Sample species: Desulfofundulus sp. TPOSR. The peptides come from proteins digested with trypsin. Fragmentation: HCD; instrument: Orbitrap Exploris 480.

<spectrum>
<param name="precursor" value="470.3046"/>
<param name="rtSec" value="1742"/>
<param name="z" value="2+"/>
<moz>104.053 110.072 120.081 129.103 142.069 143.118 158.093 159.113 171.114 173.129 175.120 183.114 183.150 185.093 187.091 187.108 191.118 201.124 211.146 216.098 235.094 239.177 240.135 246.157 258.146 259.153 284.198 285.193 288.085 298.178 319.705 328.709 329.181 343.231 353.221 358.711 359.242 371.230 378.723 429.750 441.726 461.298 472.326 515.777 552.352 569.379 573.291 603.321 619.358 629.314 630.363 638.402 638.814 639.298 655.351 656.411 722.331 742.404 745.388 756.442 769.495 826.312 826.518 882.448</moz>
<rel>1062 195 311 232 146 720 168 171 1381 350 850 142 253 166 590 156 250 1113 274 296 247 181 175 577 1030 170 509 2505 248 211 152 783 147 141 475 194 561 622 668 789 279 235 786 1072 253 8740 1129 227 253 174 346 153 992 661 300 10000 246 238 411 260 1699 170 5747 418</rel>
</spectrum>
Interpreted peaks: y1 +R at 175.12; y2 +A at 246.16; y3 +L at 359.24; y4 +L at 472.33; y5 +P at 569.38; y5^2+ at 285.19; y6 +S at 656.41; y6^2+ at 328.71; y7 +I at 769.50; y8 +G at 826.52; b2 +LG at 171.11; b3 +I at 284.20; b4 +S at 371.23; y1-NH3 at 158.09; y5-NH3 at 552.35; y6-H2O at 638.40; y6-H2O^2+ at 319.71; b4-H2O at 353.22; a2 at 143.12; parent-H2O^2+ at 461.30; int. IS-CO at 173.13; int. IS-H2O at 183.11; int. PL-CO at 183.15; int. SP at 185.09; int. IS at 201.12; int. PL at 211.15; int. GIS-H2O at 240.14; int. GIS at 258.15; int. ISP at 298.18
What it could be:
- LGISPLLAR 99%
Elemental formula: C43H78N12O11
Calculated mass: 938.5913 Da
Intensity explained: 75%
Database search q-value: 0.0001
Protein: Single-stranded-DNA-specific exonuclease RecJ (SAMN02745219_03269, A0A1M6LXP3)
Residues: 27-35
Precursor neutral mass: 938.595 Da